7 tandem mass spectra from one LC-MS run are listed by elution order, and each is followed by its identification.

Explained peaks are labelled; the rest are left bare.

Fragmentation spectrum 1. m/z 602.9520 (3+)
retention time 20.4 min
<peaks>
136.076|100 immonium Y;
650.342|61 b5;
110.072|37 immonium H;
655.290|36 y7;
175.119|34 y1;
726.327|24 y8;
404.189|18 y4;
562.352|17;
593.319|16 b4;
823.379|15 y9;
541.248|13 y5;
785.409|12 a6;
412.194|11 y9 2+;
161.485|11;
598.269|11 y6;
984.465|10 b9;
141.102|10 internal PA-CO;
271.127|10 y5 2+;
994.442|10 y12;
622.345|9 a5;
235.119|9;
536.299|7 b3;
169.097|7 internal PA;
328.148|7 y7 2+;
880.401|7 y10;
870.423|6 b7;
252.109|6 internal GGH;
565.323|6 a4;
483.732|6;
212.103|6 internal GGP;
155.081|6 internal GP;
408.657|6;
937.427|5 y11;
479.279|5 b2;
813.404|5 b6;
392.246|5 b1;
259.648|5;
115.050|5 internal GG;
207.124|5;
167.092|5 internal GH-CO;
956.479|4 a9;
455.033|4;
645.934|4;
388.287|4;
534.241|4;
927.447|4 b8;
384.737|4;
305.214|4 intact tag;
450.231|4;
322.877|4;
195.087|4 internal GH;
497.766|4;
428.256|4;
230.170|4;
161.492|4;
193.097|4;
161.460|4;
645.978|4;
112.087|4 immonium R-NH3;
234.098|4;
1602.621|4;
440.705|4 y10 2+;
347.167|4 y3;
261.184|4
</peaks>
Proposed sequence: [+304.2071]-SSGGGYGGGPAGGHGGN[+0.9840]R
Confidence: probable
Precursor error: -1.3 ppm
Explained intensity: 81%
Taxon: Homo sapiens
Observed mass: 1805.834 Da
Order not fixed by the main ion series: G16-N17

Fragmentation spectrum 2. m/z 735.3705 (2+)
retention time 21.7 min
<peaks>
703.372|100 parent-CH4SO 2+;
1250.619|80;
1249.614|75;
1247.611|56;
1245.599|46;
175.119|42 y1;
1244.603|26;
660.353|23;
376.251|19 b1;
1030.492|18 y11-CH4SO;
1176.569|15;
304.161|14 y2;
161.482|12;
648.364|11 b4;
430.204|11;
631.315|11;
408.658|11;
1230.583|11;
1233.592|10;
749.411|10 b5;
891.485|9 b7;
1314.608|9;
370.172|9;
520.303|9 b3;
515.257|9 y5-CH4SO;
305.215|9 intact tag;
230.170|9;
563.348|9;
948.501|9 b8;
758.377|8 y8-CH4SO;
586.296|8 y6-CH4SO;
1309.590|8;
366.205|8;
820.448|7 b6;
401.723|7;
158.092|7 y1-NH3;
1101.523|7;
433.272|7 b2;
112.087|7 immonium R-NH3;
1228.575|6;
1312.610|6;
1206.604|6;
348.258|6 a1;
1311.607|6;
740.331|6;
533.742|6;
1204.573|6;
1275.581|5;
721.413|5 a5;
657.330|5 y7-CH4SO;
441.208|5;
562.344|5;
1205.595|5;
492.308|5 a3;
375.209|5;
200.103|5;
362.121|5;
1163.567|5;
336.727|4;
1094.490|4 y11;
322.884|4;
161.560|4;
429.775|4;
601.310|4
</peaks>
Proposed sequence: [+304.2071]-AGSQTAAGAM[+15.9949]ER
Confidence: secure
Precursor error: -0.0 ppm
Explained intensity: 37%
Taxon: Homo sapiens
Observed mass: 1468.726 Da
Order not fixed by the main ion series: A9-M10

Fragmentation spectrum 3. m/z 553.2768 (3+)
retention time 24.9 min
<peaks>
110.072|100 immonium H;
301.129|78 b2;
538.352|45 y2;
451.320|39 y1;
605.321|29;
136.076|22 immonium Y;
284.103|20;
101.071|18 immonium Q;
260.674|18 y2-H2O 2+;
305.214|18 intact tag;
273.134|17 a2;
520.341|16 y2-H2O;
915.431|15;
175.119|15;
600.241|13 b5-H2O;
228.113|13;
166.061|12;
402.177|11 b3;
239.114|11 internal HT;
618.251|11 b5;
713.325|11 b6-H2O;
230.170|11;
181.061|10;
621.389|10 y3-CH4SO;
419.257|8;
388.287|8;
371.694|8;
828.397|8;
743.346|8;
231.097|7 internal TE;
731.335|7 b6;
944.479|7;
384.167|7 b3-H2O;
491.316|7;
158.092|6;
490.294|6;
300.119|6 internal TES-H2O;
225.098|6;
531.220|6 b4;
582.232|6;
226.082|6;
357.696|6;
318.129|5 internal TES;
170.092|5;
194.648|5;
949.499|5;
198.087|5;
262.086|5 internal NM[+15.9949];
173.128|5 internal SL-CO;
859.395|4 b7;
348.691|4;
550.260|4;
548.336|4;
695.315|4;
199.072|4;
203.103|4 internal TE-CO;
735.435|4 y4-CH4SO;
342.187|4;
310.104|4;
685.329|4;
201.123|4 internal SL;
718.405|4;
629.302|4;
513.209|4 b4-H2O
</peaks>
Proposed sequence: YHTESLQNM[+15.9949]SK[+304.2071]
Confidence: secure
Precursor error: -1.0 ppm
Explained intensity: 65%
Taxon: Homo sapiens
Observed mass: 1656.809 Da
Order not fixed by the main ion series: Y1-H2, N8-M9

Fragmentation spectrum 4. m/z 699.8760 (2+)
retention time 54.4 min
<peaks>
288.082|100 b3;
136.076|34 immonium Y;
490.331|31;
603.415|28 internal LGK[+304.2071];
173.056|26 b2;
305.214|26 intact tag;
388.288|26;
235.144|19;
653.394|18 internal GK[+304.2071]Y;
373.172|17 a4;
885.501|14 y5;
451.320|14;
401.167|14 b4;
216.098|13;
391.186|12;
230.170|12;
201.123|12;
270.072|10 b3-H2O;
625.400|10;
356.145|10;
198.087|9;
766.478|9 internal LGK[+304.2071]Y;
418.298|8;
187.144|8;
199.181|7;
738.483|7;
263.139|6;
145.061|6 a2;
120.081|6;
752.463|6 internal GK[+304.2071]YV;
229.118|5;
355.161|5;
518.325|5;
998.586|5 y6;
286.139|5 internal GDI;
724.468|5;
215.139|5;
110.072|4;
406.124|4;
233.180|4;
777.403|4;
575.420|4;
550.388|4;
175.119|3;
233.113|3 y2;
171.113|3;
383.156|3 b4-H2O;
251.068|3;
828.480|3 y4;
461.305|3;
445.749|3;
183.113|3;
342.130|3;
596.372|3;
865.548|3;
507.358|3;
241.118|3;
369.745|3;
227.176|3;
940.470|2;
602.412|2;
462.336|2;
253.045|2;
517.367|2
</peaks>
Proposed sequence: DGDILGK[+304.2071]YVD
Confidence: secure
Precursor error: +0.8 ppm
Explained intensity: 52%
Taxon: Homo sapiens
Observed mass: 1397.737 Da
Order not fixed by the main ion series: D1-G2, K7-Y8, V9-D10

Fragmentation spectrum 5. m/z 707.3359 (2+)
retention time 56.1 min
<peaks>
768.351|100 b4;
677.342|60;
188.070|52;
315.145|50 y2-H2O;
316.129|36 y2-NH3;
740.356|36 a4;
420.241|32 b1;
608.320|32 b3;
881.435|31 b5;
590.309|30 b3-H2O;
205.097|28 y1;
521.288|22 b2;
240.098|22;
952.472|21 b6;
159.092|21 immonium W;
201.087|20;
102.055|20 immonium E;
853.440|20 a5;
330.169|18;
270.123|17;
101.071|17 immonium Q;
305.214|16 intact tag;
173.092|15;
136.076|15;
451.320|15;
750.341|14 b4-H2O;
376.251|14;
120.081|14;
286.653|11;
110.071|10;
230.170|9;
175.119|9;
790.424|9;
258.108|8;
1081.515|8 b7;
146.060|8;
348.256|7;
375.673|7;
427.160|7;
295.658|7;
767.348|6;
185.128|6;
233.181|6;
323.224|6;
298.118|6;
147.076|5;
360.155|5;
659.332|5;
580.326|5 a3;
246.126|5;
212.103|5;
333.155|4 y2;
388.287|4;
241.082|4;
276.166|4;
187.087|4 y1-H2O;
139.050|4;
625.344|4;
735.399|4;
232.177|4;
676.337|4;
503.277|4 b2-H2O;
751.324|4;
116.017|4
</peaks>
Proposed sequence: [+304.2071]-DTSC[+57.0215]LAEQW
Confidence: secure
Precursor error: +0.4 ppm
Explained intensity: 55%
Taxon: Homo sapiens
Observed mass: 1412.657 Da
Order not fixed by the main ion series: none

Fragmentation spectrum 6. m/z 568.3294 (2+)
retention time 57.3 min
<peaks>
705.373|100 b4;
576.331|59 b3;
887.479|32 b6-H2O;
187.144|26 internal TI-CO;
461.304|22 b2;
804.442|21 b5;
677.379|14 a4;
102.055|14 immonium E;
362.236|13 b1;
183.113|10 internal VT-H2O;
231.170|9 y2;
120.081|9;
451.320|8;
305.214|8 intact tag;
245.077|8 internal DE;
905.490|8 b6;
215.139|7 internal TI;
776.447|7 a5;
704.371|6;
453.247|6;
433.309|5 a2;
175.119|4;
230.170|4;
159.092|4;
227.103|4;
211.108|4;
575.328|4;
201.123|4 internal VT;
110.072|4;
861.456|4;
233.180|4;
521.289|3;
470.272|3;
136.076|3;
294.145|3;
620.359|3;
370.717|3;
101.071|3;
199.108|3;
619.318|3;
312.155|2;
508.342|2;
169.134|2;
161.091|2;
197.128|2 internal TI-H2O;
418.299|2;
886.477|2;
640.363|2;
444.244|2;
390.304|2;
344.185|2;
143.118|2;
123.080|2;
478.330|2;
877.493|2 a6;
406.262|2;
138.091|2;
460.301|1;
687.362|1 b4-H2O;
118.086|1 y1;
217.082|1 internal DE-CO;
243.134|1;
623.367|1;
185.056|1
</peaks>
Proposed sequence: [+304.2071]-GVDEVTIV
Confidence: secure
Precursor error: -1.3 ppm
Explained intensity: 75%
Observed mass: 1134.644 Da
Order not fixed by the main ion series: none

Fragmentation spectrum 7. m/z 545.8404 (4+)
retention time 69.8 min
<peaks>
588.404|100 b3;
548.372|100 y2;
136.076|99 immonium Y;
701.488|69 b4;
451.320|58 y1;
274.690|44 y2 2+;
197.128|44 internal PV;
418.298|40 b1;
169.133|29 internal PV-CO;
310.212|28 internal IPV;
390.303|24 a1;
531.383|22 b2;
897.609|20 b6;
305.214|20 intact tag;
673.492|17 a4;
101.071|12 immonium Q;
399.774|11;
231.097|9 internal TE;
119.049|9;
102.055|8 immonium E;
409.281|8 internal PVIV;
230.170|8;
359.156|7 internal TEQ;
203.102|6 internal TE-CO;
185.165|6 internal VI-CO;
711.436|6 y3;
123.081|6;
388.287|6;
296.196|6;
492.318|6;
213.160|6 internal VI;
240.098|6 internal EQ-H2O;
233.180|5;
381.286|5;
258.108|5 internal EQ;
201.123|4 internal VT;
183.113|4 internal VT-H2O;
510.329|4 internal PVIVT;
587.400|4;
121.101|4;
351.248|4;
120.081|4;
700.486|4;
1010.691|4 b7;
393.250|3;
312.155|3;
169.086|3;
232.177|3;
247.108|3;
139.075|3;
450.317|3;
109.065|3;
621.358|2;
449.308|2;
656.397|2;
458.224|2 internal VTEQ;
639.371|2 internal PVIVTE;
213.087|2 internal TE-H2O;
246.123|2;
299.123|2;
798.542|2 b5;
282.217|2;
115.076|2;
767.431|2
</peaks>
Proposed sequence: [+304.2071]-ILGIPVIVTEQYPK[+304.2071] as its M+2 isotope
Confidence: secure
Explained intensity: 87%
Taxon: Homo sapiens
Observed mass: 2179.332 Da (M+2 peak)
Order not fixed by the main ion series: V8-Q11

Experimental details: The sample material stems from Homo sapiens. Sample details: strain: HEK293; material: cells; fraction: 2. The protein sample was treated with trypsin for digestion. The peptide ions were fragmented by HCD; the mass spectrometer was Q Exactive.